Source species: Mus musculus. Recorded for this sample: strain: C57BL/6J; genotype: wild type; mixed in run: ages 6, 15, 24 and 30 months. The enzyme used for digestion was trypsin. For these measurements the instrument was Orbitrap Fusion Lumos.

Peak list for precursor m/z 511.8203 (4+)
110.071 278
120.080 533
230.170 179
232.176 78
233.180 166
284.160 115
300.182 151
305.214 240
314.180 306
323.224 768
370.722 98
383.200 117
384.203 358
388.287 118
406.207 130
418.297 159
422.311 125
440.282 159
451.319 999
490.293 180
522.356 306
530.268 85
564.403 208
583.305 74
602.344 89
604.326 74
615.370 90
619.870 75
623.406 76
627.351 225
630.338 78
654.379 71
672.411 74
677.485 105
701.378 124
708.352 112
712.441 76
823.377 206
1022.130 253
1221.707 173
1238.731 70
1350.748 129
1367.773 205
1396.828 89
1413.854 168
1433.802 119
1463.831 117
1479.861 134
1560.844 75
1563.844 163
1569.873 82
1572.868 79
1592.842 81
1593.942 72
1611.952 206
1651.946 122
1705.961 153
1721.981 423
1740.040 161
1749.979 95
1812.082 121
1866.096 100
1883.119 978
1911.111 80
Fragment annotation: 451.32 [y(1)]; 564.40 [y(2)]; 677.49 [y(3)]; 654.38 [y(8) 2+]; 1238.73 [b(5)]; 619.87 [b(5) 2+]; 1367.77 [b(6)]; 1593.94 [b(8)]; 1221.71 [b(5)-NH3]; 1350.75 [b(6)-NH3]; 1463.83 [b(7)-NH3]; 305.21 [cleaved tag]
Candidate: (+304.21)-K(+304.21)TERDELLK(+304.21), probability 0.99
PTMs: a TMTpro tag on the N-terminus, a TMTpro tag on K1 and a TMTpro tag on K9 | Elemental formula: C72[13C]21H161N17[15N]6O26 | Calculated monoisotopic mass: 2043.2510 Da | Explained intensity: 21% | Bonds covered: 5 of 8 | From protein: Programmed cell death 6-interacting protein (Pdcd6ip, Q9WU78) | Taxon: Mus musculus | Neutral mass: 2043.252 Da | Order taken from the database: T2-D5